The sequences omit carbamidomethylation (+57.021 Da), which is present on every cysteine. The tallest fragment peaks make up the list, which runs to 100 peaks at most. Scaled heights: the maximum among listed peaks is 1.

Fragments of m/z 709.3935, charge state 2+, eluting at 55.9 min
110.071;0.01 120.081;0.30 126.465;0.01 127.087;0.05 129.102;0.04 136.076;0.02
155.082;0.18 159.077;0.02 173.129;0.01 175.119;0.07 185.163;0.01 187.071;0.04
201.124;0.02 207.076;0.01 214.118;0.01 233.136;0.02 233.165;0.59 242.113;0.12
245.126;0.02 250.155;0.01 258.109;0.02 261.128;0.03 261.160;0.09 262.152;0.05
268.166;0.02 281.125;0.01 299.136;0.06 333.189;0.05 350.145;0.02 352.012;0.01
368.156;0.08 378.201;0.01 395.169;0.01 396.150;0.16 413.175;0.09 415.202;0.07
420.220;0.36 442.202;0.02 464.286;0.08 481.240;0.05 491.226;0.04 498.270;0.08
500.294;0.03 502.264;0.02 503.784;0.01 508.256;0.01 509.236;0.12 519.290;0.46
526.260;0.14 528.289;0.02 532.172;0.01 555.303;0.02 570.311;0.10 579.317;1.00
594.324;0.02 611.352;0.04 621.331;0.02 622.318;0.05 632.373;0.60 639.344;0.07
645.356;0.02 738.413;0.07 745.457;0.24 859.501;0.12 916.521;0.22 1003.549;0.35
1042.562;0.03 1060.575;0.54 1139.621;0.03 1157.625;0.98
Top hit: FIPGSGNLLVSASR
ID confidence: confident
Modified residues: none; Molecular formula: C63H104N18O19; Calculated monoisotopic mass: 1416.7725 Da; Precursor error: -0.0 ppm; Matched intensity: 83%; Backbone bonds with an ion: 12 of 13; Species: Sordaria macrospora; Precursor neutral mass: 1416.772 Da; Order not fixed by the main ion series: F1-I2
Peak identities: 175.12 [y1]; 262.15 [y2]; 333.19 [y3]; 420.22 [y4]; 519.29 [y5]; 632.37 [y6]; 745.46 [y7]; 859.50 [y8]; 916.52 [y9]; 1003.55 [y10]; 1060.58 [y11]; 1157.63 [y12]; 579.32 [y12++]; 261.16 [b2]; 502.26 [b5]; 245.13 [y2-NH3]; 1042.56 [y11-H2O]; 570.31 [y12-H2O++]; 1139.62 [b12-NH3]; 233.17 [a2]; 127.09 [PG-CO internal]; 155.08 [PG internal]; 159.08 [SA internal]; 242.11 [PGS internal]; 268.17 [IPG internal]; 299.14 [PGSG internal]; 413.18 [PGSGN internal]; 526.26 [PGSGNL internal]; 120.08 [imm F]

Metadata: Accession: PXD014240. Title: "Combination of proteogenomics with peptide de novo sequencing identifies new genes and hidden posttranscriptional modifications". Derived from Sordaria macrospora. Conditions of this sample: strain: R19027 (wild type); genotype: wild type; genome: PRJNA391581; material: mycelium; time: 7 days; medium: BMM liquid medium; method: trypsin digestion, pH 8. The digestion used trypsin.